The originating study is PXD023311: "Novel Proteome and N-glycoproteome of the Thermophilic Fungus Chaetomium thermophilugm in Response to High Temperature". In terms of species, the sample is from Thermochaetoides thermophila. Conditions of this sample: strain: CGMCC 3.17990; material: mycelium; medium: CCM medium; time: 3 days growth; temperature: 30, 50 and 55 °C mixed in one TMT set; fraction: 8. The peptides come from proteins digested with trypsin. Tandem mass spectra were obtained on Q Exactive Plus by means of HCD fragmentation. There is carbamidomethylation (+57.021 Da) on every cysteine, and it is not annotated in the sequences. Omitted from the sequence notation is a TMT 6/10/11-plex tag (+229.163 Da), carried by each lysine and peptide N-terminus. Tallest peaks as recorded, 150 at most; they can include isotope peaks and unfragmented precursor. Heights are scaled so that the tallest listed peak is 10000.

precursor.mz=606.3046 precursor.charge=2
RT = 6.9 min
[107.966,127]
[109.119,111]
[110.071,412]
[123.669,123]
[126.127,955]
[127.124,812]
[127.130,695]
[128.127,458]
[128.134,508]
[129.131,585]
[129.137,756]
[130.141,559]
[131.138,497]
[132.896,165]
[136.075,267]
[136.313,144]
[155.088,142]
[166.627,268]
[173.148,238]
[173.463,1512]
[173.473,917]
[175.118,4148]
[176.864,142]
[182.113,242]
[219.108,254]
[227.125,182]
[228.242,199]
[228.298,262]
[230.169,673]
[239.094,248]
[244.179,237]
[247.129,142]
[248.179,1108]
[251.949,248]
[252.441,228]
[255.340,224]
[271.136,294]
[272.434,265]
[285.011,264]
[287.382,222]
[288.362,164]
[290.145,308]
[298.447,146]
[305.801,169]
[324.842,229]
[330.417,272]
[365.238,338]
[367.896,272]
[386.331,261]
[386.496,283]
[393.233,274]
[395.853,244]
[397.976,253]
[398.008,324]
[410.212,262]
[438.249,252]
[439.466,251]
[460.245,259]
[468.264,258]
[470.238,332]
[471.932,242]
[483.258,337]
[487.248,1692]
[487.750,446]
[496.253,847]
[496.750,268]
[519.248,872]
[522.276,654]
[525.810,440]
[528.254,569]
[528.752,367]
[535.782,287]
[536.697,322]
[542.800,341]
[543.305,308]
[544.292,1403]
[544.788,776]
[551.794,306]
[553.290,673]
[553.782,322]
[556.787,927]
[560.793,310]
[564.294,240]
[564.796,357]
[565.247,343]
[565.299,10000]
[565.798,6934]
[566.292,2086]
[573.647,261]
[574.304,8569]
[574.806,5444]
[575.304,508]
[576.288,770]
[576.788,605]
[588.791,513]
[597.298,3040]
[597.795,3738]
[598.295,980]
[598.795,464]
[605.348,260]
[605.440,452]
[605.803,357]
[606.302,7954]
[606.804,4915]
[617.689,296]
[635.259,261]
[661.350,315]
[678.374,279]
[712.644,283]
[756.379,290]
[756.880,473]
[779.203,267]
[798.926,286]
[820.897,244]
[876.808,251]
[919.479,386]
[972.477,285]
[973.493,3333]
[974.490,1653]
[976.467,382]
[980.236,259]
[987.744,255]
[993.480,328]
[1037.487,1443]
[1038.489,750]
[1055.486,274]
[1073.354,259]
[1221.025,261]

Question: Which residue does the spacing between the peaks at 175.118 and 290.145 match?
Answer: The spacing comes out at 115.027. That corresponds to aspartate (D), residue mass 115.027.

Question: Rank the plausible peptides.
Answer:
  YERPM(+15.99)DR (highly likely)

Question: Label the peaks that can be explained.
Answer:
175.118 y1
290.145 y2
393.233 b1
522.276 b2
678.374 b3
1037.487 b6
519.248 b6 2+
470.238 y4-CH4SO
661.350 b3-NH3
973.493 b6-CH4SO
365.238 a1
574.304 parent-CH4SO 2+
597.298 parent-H2O 2+
597.795 parent-NH3 2+
606.302 parent 2+
136.075 imm. Y
230.169 intact tag
126.127 reporter
127.124 reporter
127.130 reporter
128.127 reporter
128.134 reporter
129.131 reporter
129.137 reporter
130.141 reporter
131.138 reporter
574.806 parent-CH4SO 2+ isotope
575.304 parent-CH4SO 2+ 2nd isotope
598.295 parent-NH3 2+ isotope
598.795 parent-NH3 2+ 2nd isotope
606.804 parent 2+ isotope
974.490 b6-CH4SO isotope
1038.489 b6 isotope

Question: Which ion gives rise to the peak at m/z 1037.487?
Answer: It is b6 at m/z 1037.487: the first 6 residues (YERPMD), charge 1+.

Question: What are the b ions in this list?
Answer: b1, b2, b3 and b6.

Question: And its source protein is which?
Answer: RRM domain-containing protein (CTHT_0062190, G0SE27, Chaetomium thermophilum), residues 278 to 284.

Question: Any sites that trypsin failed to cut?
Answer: Zero missed sites.